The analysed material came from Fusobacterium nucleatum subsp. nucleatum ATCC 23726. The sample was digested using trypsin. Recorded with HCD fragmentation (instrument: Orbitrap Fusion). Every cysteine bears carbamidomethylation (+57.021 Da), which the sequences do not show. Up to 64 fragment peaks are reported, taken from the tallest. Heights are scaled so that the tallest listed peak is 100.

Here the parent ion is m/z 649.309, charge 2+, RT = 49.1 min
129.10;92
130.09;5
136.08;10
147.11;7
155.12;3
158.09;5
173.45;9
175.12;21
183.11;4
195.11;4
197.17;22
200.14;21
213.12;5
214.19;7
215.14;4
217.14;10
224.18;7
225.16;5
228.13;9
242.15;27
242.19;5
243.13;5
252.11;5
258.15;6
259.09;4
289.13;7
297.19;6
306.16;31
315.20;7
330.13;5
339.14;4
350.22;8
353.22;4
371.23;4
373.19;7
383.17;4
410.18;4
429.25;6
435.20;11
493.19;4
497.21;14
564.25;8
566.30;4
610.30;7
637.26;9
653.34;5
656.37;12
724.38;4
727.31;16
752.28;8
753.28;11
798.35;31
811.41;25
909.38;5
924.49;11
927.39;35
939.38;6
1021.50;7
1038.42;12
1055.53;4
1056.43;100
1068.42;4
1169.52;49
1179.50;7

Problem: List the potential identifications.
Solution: {"KIEEAYEEMR": "99%"}

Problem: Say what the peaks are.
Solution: 136.08 (imm. Y) | 158.09 (y1-NH3+) | 175.12 (y1+) | 214.19 (a2+) | 215.14 (internal IE-CO) | 224.18 (b2-H2O+) | 225.16 (b2-NH3+) | 242.19 (b2+) | 243.13 (internal IE) | 259.09 (internal EE) | 289.13 (y2-NH3+) | 306.16 (y2+) | 330.13 (internal EEA) | 353.22 (b3-H2O+) | 371.23 (b3+) | 435.20 (y3+) | 493.19 (internal EEAY) | 564.25 (y4+) | 727.31 (y5+) | 798.35 (y6+) | 909.38 (y7-H2O+) | 927.39 (y7+) | 1038.42 (y8-H2O+) | 1056.43 (y8+) | 1169.52 (y9+)

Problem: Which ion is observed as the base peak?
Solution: m/z 1056.43 corresponds to y8+, i.e. the last 8 residues (EEAYEEMR), charge 1+.

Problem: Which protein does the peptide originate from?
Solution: Small ribosomal subunit protein uS2 (rpsB, Q8RIH7), residues 49 to 58.

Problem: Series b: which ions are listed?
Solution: b2 and b3.